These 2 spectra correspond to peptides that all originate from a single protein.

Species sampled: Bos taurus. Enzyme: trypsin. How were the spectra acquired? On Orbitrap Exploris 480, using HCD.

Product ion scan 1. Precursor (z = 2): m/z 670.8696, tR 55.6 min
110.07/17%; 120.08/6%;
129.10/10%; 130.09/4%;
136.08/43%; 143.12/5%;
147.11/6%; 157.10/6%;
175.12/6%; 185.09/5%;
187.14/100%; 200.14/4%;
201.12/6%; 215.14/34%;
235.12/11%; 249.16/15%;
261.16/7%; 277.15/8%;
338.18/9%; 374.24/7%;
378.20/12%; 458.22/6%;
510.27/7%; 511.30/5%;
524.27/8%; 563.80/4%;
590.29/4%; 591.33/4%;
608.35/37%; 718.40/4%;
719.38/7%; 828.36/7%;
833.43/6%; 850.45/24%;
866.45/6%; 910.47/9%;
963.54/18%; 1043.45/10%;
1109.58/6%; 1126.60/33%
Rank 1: TIYLNQPHLNK (confidence 99%)
Peak assignments: Imm-H 110.07; y1-H2O 129.10; y1-NH3 130.09; Imm-Y 136.08; y1 147.11; a2 187.14; b2 215.14; internal-PH 235.12; internal-IY-CO 249.16; y2 261.16; internal-IY 277.15; y3 374.24; b3 378.20; y4 511.30; y9++ 563.80; y5-NH3 591.33; y5 608.35; y6-NH3 719.38; y7-NH3 833.43; y7 850.45; y8 963.54; y9-NH3 1109.58; y9 1126.60

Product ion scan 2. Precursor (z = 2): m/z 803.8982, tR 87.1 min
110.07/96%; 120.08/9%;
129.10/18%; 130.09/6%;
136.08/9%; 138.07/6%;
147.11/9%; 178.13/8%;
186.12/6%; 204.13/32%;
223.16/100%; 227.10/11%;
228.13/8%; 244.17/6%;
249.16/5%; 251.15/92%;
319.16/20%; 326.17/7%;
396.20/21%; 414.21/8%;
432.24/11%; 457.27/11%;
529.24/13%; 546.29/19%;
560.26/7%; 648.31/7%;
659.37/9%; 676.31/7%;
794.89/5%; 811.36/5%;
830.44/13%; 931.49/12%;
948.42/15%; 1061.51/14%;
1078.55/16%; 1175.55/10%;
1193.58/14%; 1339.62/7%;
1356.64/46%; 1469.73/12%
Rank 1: HLYDFTGNLNLDGK (confidence 99%)
Peak assignments: Imm-H 110.07; Imm-F 120.08; y1-H2O 129.10; y1-NH3 130.09; Imm-Y 136.08; y1 147.11; y2-H2O 186.12; y2 204.13; a2 223.16; internal-NL 228.13; b2 251.15; y3 319.16; b3-H2O 396.20; b3 414.21; y4 432.24; b4 529.24; y5 546.29; y6 659.37; b5 676.31; precursor-H2O++ 794.89; y8 830.44; y9 931.49; b8 948.42; b9 1061.51; y10 1078.55; b10 1175.55; y11 1193.58; y12-NH3 1339.62; y12 1356.64; y13 1469.73

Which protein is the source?
Phospholipid-transporting ATPase IB (ATP8A2, C7EXK4).

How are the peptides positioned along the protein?
TIYLNQPHLNK (17-27), HLYDFTGNLNLDGK (206-219).

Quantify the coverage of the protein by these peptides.
The protein has 1148 residues and they cover 25 of them (2%).